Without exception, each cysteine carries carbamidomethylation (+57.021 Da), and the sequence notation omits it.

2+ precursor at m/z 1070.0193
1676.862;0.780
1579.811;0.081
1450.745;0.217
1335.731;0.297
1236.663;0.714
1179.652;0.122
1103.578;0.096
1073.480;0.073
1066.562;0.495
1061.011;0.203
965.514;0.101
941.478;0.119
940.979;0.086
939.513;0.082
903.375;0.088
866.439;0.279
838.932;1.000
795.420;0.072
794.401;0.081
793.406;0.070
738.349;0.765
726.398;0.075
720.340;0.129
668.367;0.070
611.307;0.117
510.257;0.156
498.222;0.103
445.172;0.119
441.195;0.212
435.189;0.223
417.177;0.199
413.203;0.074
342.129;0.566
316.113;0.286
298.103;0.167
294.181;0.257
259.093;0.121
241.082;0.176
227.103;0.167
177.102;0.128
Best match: EEGFPEDVGITVKPMSEFK
Confidence in the match: firm
PTMs: none | Molecular formula: C96H147N21O32S | Precursor mass error: -0.1 ppm | Stretches of unproven order: E6-D7, P14-M15, S16-E17, F18-K19
Explained peaks:
int. PE 227.10
b2-H2O 241.08
b2 259.09
y2 294.18
b3-H2O 298.10
b3 316.11
int. PED 342.13
int. PEDV 441.20
b4-H2O 445.17
int. PEDVG 498.22
y4 510.26
int. PEDVGI 611.31
y12++ 668.37
y6-H2O 720.34
y6 738.35
y15++ 838.93
y7 866.44
b8 903.38
y17++ 940.98
y17++ isotope 941.48
y8 965.51
prec-H2O++ 1061.01
y9 1066.56
b10 1073.48
y10 1179.65
y11 1236.66
y12 1335.73
y14 1579.81
y15 1676.86

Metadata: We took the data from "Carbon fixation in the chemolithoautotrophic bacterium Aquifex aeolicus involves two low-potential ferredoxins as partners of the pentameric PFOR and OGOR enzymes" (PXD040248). Sample: Aquifex aeolicus. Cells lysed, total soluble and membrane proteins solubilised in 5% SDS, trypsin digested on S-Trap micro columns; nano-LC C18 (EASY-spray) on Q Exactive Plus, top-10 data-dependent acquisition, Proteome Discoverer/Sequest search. Conditions of this sample: strain: VF5; material: cells; medium: SME mineral medium with thiosulfate under H2/CO2; time: late exponential phase; extract: total protein extract (5% SDS), S-Trap digestion. The protease here was trypsin. Fragmentation used: HCD.